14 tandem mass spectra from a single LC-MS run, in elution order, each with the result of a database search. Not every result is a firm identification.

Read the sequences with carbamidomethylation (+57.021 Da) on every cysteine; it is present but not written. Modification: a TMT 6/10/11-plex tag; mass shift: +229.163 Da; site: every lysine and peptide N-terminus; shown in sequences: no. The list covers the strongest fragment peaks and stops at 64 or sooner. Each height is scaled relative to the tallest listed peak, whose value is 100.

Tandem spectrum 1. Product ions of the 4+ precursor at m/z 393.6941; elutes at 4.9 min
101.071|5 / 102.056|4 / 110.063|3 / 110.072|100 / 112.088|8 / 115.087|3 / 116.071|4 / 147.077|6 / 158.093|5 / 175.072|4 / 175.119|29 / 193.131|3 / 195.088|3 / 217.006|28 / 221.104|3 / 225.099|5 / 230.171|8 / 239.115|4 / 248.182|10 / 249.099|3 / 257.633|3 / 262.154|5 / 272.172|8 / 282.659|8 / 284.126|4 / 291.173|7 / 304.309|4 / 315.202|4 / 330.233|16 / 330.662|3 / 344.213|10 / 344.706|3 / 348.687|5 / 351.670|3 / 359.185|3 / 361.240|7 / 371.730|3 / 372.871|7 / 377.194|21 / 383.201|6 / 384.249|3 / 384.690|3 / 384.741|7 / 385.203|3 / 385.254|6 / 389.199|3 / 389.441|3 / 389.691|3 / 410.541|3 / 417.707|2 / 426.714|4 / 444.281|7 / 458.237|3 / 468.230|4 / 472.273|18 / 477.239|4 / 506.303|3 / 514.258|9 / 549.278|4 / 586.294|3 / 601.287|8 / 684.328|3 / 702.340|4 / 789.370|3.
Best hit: NQHSSSTSHW[+15.9949]R
ID confidence: favoured
Runners-up: n/a
Observed mass: 1570.747 Da
Explained peaks: 110.072 is H immonium, 175.119 is y1, 377.194 is y2, 472.273 is b2, 344.213 is b1, 514.258 is y3, 230.171 is tag ion, 601.287 is y4, 112.088 is R-NH3 immonium, 444.281 is a2, 383.201 is b5-H2O++, 147.077 is int SS-CO, 348.687 is b4++, 225.099 is int HS, 101.071 is Q immonium, 158.093 is y1-NH3, 426.714 is b6-H2O++, 175.072 is int SS, 477.239 is b7-H2O++, 702.340 is y5, 359.185 is y2-H2O, 257.633 is y3++, 351.670 is y5++, 389.441 is p-NH3++++, 389.691 is p-NH3++++ M+1, 684.328 is y5-H2O, 789.370 is y6

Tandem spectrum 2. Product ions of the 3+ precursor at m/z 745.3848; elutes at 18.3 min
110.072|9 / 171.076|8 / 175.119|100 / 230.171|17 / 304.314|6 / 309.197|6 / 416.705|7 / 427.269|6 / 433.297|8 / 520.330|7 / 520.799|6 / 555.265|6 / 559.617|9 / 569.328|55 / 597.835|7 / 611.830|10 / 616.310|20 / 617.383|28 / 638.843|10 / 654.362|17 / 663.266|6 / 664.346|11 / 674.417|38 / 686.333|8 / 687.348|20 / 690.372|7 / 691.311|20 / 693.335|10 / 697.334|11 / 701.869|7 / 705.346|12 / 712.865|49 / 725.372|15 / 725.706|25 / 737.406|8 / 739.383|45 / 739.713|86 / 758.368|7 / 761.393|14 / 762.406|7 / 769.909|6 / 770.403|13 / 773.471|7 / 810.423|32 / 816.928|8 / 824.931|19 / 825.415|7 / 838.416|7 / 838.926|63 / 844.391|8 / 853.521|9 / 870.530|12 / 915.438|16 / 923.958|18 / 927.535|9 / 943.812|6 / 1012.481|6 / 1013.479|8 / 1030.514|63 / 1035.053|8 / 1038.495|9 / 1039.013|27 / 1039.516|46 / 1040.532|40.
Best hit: KHEAFESDLAAHQDR with a sodium ion in place of a proton (+21.982 Da); the site is not settled
ID confidence: uncertain
Runners-up: n/a
Observed mass: 2233.133 Da
Explained peaks: 175.119 is y1, 739.713 is p-NH3+++, 1030.514 is b14++, 712.865 is b8++, 739.383 is p-H2O+++, 810.423 is y7, 691.311 is y12++, 230.171 is tag ion, 697.334 is y6, 611.830 is b6++, 110.072 is H immonium, 853.521 is b3, 1013.479 is y9 M+1, 427.269 is b3++, 1012.481 is y9, 555.265 is y4

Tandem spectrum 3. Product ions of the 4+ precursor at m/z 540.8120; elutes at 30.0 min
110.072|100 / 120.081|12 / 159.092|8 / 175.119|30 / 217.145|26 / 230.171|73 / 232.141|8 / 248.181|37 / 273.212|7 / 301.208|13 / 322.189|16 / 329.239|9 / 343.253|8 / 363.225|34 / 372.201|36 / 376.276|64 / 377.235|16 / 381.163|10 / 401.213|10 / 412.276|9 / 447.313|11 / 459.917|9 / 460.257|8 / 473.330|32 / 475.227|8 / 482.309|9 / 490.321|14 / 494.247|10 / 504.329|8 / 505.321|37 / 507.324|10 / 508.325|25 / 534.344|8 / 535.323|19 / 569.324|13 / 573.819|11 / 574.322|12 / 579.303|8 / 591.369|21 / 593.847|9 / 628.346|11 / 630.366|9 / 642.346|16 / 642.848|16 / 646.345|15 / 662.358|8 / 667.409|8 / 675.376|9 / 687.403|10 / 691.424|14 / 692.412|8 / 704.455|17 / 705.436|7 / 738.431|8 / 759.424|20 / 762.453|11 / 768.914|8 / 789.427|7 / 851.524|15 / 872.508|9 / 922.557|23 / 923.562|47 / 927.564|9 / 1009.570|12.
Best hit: ETWILHHHIASVEK via the M+2 peak
ID confidence: secure
Runners-up: n/a
Modified residues: only the fixed ones
Theoretical neutral mass: 2157.2101 Da
Observed mass: 2159.219 Da (M+2 peak)
Order not fixed by the main ion series: E1-T2, S11-V12
Explained peaks: 110.072 is H immonium, 230.171 is tag ion, 376.276 is y1, 505.321 is y2, 759.424 is b4, 322.189 is int HIA, 642.848 is b8++ M+1, 642.346 is b8++, 646.345 is b3, 691.424 is y4, 1009.570 is b6, 574.322 is b7++ M+1, 573.819 is b7++, 762.453 is y5, 872.508 is b5, 159.092 is W immonium, 768.914 is b11-H2O++, 460.257 is b2

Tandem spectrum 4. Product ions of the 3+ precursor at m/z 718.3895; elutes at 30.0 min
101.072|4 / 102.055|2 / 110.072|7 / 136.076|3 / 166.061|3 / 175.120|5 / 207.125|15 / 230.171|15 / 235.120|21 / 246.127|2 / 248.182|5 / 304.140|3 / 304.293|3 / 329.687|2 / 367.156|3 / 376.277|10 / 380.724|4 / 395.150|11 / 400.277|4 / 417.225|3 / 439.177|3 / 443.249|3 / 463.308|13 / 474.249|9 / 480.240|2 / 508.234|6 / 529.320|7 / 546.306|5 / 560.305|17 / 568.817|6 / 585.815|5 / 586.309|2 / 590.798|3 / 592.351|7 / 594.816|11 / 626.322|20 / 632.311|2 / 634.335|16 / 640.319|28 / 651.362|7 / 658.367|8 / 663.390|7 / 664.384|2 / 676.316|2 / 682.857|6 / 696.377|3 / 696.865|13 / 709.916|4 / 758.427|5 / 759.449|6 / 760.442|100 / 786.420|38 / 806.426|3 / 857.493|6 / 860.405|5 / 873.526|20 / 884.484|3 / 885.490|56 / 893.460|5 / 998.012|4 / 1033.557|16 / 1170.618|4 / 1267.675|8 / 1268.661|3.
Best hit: AVEEQVPHCLPAESK via the M+1 peak
ID confidence: secure
Runners-up: n/a
Modified residues: only the fixed ones
Theoretical neutral mass: 2151.1400 Da
Protein: Zinc finger, matrin-type 1 (Zmat1, A0ABK0KYD7)
Protein positions: 358-372
Observed mass: 2152.147 Da (M+1 peak)
Order not fixed by the main ion series: A1-V2
Explained peaks: 760.442 is y5, 885.490 is b6, 786.420 is b5, 640.319 is b9++, 235.120 is int PH, 873.526 is y6, 560.305 is b8++, 1033.557 is y7, 634.335 is y9++, 230.171 is tag ion, 207.125 is int PH-CO, 696.865 is b10++, 463.308 is y2, 395.150 is int PHC, 376.277 is y1, 1267.675 is y9, 658.367 is b4, 110.072 is H immonium, 663.390 is y4, 592.351 is y3, 529.320 is b3, 508.234 is int PHCL, 857.493 is a6, 758.427 is a5, 585.815 is y8++, 1170.618 is y8, 400.277 is b2, 101.072 is Q immonium, 380.724 is y5++, 102.055 is E immonium

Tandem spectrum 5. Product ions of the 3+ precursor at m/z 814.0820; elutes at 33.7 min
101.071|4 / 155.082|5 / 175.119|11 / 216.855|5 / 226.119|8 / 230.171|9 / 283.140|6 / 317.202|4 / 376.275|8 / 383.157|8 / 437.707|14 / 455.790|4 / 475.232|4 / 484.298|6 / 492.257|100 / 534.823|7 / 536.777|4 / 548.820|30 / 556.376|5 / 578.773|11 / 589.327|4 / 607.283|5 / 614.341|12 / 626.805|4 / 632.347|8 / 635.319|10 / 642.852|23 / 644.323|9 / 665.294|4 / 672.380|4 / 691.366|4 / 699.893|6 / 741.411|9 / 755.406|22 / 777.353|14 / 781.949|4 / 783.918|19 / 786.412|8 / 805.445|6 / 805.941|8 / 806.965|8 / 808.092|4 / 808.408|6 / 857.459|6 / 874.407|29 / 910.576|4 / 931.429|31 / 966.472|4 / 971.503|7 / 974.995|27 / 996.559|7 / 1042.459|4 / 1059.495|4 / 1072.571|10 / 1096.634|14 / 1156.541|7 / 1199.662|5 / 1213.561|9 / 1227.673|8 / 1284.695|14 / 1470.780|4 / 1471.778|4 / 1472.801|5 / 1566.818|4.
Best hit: RGLP[+15.9949]GALGEMGPQGPP[+15.9949]GDP[+15.9949]GFR
ID confidence: favoured
Runners-up: n/a
Observed mass: 2439.224 Da
Explained peaks: 492.257 is y4, 931.429 is y9, 548.820 is b9++, 874.407 is y8, 974.995 is b18++, 642.852 is b11++, 755.406 is b13++, 783.918 is b14++, 1096.634 is b9, 437.707 is y8++, 1284.695 is b11, 777.353 is y7, 614.341 is b10++, 578.773 is y11++, 175.119 is y1, 230.171 is tag ion, 1213.561 is y12, 1227.673 is b10, 383.157 is int PP[+15.9949]GD, 226.119 is int PQ, 1156.541 is y11, 808.408 is p-NH3+++, 283.140 is int GPQ, 484.298 is b8++, 607.283 is y5, 556.376 is b3, 155.082 is int GP, 1042.459 is y10-NH3, 101.071 is Q immonium, 966.472 is b18-NH3++, 475.232 is y4-NH3, 910.576 is b7, 1566.818 is b14, 455.790 is b7++, 1059.495 is y10

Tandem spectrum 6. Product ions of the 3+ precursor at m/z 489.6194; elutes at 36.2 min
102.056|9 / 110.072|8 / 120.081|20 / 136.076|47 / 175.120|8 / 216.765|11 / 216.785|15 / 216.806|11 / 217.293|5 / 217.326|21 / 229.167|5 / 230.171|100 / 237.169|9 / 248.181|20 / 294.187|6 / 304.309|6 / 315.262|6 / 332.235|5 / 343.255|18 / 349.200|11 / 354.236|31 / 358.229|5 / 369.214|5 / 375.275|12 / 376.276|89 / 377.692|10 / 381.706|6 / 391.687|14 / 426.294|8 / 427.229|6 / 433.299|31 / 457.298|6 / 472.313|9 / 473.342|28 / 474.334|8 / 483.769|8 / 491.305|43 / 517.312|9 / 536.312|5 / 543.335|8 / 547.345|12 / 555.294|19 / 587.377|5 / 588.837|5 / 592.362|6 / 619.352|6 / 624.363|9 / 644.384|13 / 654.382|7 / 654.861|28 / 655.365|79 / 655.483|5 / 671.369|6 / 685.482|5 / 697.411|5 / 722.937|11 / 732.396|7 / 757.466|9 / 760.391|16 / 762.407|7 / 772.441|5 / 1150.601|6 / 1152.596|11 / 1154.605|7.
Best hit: ICQEVLPK plus a sodium ion in place of a proton (+21.982 Da), site not determined
ID confidence: uncertain
Runners-up: n/a
Observed mass: 1465.836 Da
Explained peaks: 230.171 is tag ion, 376.276 is y1, 343.255 is b1, 237.169 is y2++, 315.262 is a1, 685.482 is y4

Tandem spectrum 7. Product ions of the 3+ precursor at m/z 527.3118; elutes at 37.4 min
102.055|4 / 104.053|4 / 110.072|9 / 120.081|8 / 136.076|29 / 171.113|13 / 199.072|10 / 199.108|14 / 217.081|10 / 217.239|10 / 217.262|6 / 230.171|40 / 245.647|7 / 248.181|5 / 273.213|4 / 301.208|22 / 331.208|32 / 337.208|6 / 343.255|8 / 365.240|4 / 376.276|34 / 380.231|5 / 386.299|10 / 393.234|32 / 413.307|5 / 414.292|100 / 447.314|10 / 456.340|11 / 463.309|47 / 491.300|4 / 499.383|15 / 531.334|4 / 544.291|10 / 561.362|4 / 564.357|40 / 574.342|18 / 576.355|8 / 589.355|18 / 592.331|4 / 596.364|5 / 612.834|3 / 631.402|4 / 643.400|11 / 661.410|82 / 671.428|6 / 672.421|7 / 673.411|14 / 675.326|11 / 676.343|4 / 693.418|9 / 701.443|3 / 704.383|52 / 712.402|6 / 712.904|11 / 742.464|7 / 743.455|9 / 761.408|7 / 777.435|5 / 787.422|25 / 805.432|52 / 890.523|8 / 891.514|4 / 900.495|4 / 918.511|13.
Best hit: YPVDTLPTSK via the M+1 peak
ID confidence: secure
Runners-up: n/a
Modified residues: only the fixed ones
Theoretical neutral mass: 1577.9071 Da
Protein: Lysocardiolipin acyltransferase 1 (Lclat1, A0ABK0LNG8)
Protein positions: 292-301
Observed mass: 1578.914 Da (M+1 peak)
Order not fixed by the main ion series: P2-V3
Explained peaks: 661.410 is y4, 704.383 is b4, 805.432 is b5, 463.309 is y2, 564.357 is y3, 230.171 is tag ion, 376.276 is y1, 331.208 is y4++, 393.234 is b1, 136.076 is Y immonium, 787.422 is b5-H2O, 589.355 is b3, 199.108 is int PT, 918.511 is b6, 171.113 is int PT-CO, 643.400 is y4-H2O, 199.072 is int DT-H2O, 217.081 is int DT, 890.523 is a6, 777.435 is a5, 365.240 is a1, 561.362 is a3

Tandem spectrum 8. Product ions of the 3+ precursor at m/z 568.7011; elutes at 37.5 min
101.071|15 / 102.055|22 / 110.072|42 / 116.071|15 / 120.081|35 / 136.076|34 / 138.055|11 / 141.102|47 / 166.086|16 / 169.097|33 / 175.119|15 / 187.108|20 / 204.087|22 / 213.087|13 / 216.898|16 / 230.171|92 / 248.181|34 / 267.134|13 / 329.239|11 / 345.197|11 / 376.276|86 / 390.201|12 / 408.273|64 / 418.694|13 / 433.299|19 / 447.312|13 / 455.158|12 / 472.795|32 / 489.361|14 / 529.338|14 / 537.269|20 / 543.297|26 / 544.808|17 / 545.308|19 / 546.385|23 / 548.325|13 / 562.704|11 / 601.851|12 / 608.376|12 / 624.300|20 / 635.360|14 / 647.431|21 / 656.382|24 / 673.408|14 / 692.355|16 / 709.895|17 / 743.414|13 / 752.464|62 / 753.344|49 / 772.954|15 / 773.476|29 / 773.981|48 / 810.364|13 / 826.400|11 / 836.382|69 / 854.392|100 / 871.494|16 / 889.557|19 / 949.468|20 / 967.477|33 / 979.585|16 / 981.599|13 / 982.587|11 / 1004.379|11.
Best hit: KIN[+0.9840]ELTGIK
ID confidence: secure
Runners-up: n/a
Modified residues: deamidation on N3
Theoretical neutral mass: 1703.0802 Da
Protein: 26S proteasome regulatory subunit 7 (Psmc2, Q63347)
Protein positions: 58-66
Observed mass: 1703.081 Da
Order not fixed by the main ion series: K1-N3
Explained peaks: 230.171 is tag ion, 376.276 is y1, 408.273 is b3++, 472.795 is b4++, 546.385 is y3, 102.055 is E immonium, 647.431 is y4, 889.557 is y6, 529.338 is b5++, 489.361 is y2, 608.376 is b7++, 562.704 is p-H2O+++

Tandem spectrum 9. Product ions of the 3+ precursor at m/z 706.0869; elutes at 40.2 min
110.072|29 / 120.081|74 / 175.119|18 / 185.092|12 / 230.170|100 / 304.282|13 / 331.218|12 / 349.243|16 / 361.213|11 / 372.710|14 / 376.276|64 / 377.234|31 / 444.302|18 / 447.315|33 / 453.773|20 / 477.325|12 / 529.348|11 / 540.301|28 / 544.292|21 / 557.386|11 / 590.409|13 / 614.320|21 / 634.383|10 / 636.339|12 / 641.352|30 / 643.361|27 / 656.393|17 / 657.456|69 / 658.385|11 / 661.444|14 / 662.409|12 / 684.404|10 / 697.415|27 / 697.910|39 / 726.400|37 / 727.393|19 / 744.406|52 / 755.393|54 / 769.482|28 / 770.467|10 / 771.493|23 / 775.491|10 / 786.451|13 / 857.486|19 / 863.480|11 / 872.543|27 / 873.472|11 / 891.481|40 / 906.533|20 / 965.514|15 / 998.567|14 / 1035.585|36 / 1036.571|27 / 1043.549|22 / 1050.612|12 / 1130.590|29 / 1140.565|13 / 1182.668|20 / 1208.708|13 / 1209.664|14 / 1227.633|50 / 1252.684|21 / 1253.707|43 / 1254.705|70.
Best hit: QVAQLHPLSSYAITK via the M+2 peak
ID confidence: secure
Runners-up: n/a
Modified residues: only the fixed ones
Theoretical neutral mass: 2113.2301 Da
Observed mass: 2115.239 Da (M+2 peak)
Order not fixed by the main ion series: Q1-Q4, P7-L8, S9-Y11
Explained peaks: 230.170 is tag ion, 376.276 is y1, 110.072 is H immonium, 769.482 is b5, 453.773 is b6++, 906.533 is b6, 727.393 is b11++, 656.393 is b4, 661.444 is y4, 998.567 is y7, 590.409 is y3, 1208.708 is y9, 477.325 is y2

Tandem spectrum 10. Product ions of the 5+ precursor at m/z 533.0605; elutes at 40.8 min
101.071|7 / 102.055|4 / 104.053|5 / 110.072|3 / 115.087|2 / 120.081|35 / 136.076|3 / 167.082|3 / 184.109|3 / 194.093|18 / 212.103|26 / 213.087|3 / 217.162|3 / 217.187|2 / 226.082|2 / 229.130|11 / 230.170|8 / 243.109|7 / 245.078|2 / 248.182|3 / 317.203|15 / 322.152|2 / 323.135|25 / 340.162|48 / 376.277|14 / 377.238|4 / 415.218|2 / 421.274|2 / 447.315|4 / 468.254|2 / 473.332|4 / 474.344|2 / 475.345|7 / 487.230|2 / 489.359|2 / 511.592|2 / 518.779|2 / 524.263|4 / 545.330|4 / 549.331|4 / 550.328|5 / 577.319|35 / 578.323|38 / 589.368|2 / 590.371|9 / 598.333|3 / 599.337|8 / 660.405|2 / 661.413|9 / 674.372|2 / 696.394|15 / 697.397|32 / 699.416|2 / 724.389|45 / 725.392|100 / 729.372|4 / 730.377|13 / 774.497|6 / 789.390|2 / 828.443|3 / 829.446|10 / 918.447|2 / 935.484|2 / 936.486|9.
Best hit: FPAEDEFPDLSSHN[+0.9840]NHM[+15.9949]AK
ID confidence: outside chance
Runners-up: FPAEDEFPDLSSHNN[+0.9840]HM[+15.9949]AK, outside chance; FPAEDEFP[+15.9949]DLSSHN[+0.9840]NHMAK, outside chance
Observed mass: 2660.266 Da
Explained peaks under the best match: 577.319 is y3-NH3, 120.081 is F immonium, 376.277 is y1, 230.170 is tag ion, 104.053 is M immonium, 447.315 is y2, 377.238 is b1, 545.330 is b3, 102.055 is E immonium, 110.072 is H immonium, 918.447 is b6, 789.390 is b5, 674.372 is b4

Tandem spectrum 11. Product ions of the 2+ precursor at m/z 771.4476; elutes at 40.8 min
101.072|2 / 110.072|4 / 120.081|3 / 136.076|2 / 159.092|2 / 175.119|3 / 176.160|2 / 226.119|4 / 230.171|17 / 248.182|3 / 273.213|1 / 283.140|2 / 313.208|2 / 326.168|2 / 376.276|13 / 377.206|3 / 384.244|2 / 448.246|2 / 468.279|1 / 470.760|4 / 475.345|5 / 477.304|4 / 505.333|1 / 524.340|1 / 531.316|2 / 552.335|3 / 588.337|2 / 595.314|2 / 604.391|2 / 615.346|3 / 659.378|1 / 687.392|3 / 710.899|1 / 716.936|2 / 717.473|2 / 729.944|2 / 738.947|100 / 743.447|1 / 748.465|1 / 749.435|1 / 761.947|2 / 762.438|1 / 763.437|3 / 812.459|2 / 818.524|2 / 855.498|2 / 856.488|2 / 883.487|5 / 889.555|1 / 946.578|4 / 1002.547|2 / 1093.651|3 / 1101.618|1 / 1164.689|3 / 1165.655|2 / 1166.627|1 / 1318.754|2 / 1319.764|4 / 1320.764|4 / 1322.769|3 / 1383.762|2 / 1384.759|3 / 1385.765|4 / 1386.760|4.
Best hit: M[+15.9949]AFGATLEVK via the M+1 peak
ID confidence: secure
Runners-up: n/a
Modified residues: oxidation on M1
Theoretical neutral mass: 1539.8736 Da
Observed mass: 1540.881 Da (M+1 peak)
Order not fixed by the main ion series: none
Explained peaks: 738.947 is p-CH4SO++, 230.171 is tag ion, 376.276 is y1, 475.345 is y2, 946.578 is y7, 1164.689 is y9, 1093.651 is y8, 120.081 is F immonium, 377.206 is b1, 717.473 is y4, 818.524 is y5, 1002.547 is b8-CH4SO, 384.244 is b2-CH4SO, 531.316 is b3-CH4SO, 448.246 is b2, 604.391 is y3, 588.337 is b4-CH4SO, 761.947 is p-H2O++, 595.314 is b3, 762.438 is p-NH3++, 659.378 is b5-CH4SO, 889.555 is y6, 1101.618 is b9-CH4SO

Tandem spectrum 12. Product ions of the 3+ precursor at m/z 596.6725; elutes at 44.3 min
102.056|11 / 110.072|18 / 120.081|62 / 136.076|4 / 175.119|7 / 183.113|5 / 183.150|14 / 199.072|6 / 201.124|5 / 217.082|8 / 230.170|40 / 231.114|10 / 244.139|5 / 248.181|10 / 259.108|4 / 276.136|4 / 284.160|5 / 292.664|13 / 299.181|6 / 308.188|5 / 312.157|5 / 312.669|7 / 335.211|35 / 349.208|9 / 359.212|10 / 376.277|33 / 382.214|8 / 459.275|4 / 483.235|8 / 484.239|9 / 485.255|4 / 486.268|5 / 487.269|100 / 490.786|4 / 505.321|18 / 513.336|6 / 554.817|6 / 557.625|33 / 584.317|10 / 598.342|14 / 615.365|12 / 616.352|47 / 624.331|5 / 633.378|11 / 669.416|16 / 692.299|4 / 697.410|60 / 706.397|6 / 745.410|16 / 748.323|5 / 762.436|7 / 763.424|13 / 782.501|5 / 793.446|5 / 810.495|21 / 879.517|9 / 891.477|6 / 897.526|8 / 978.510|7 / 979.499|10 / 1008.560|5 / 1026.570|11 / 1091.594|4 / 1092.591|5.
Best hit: EQPILSE[-18.0106]FQEK
ID confidence: outside chance
Runners-up: EQPILSEFQE[-18.0106]K, outside chance
Observed mass: 1786.996 Da
Explained peaks under the best match: 487.269 is b2, 120.081 is F immonium, 697.410 is b4, 616.352 is y3-NH3, 230.170 is tag ion, 376.277 is y1, 810.495 is b5, 505.321 is y2, 669.416 is a4, 763.424 is y4-NH3, 615.365 is y3-H2O, 102.056 is E immonium, 633.378 is y3, 359.212 is b1, 231.114 is int E[-18.0106]F-CO, 879.517 is b6-H2O, 382.214 is y4-NH3++, 897.526 is b6, 762.436 is y4-H2O, 978.510 is y6, 891.477 is y5, 199.072 is int SE[-18.0106], 706.397 is y10-H2O++, 183.113 is int LS-H2O, 1008.560 is b7, 308.188 is y3-H2O++, 201.124 is int LS, 312.157 is int LSE[-18.0106], 782.501 is a5, 1092.591 is y7 M+1, 259.108 is int E[-18.0106]F, 1091.594 is y7, 276.136 is int FQ, 459.275 is a2

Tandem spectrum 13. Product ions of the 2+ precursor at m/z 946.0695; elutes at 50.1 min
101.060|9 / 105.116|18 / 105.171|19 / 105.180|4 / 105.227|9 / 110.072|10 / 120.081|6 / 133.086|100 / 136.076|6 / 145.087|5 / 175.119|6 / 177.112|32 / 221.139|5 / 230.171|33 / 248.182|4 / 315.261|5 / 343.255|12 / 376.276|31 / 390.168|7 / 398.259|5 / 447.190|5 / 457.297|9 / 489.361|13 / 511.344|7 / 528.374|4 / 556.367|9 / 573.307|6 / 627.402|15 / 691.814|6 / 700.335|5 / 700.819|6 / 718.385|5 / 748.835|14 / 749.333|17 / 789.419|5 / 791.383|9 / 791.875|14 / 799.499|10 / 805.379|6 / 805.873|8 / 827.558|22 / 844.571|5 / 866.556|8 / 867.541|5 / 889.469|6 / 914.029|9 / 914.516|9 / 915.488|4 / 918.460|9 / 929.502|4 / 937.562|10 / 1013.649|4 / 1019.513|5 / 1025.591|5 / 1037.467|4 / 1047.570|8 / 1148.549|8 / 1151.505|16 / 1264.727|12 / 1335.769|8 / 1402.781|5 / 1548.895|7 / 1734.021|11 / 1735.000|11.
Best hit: LNVAPVSDIIEIK, carrying a sodium ion in place of a proton (+21.982 Da) at an undetermined site
ID confidence: probable
Runners-up: n/a
Protein: Electron transfer flavoprotein subunit alpha, mitochondrial (Etfa, P13803)
Protein positions: 127-139
Observed mass: 1890.124 Da
Explained peaks: 230.171 is tag ion, 376.276 is y1, 627.402 is b4, 489.361 is y2, 343.255 is b1, 1264.727 is y9, 937.562 is p-NH3++, 556.367 is b3, 457.297 is b2, 866.556 is y5, 1335.769 is y10, 1548.895 is y12, 1025.591 is b8, 315.261 is a1, 1402.781 is b11, 528.374 is a3

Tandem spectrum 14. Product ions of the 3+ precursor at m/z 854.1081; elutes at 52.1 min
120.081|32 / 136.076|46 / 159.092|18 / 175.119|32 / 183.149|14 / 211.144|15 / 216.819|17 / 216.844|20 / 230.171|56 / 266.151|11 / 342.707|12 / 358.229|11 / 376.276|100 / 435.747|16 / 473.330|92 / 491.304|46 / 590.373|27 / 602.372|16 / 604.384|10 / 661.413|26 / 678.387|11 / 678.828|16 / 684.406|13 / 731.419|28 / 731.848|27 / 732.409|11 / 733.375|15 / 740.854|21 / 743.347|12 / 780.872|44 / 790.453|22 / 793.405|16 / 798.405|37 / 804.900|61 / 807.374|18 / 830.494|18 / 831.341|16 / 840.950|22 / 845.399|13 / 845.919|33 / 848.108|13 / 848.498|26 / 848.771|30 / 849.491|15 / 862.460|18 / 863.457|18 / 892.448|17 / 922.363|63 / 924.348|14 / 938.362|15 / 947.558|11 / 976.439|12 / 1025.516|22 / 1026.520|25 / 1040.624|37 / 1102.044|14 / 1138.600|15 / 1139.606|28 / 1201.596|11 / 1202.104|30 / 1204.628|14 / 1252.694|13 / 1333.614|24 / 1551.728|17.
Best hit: QGQYSPMAIEEQVAVIYAGVR plus a sodium ion in place of a proton (+21.982 Da), site not determined
ID confidence: uncertain
Runners-up: n/a
Observed mass: 2559.302 Da
Explained peaks: 230.171 is tag ion, 136.076 is Y immonium, 175.119 is y1, 848.498 is y8, 793.405 is b5, 1102.044 is y20++, 848.108 is p-H2O+++, 678.387 is y6, 947.558 is y9, 358.229 is b1

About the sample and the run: Species of origin: Rattus norvegicus. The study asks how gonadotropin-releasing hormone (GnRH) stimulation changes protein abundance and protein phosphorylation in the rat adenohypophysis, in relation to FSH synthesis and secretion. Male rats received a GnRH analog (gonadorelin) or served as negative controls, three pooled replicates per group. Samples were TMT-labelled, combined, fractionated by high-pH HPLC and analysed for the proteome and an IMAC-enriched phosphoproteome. Experimental condition: material: adenohypophysis; multiplexed conditions: negative control and GnRH (gonadorelin) treated. Proteolysis was carried out with trypsin. Acquired on Q Exactive HF with HCD.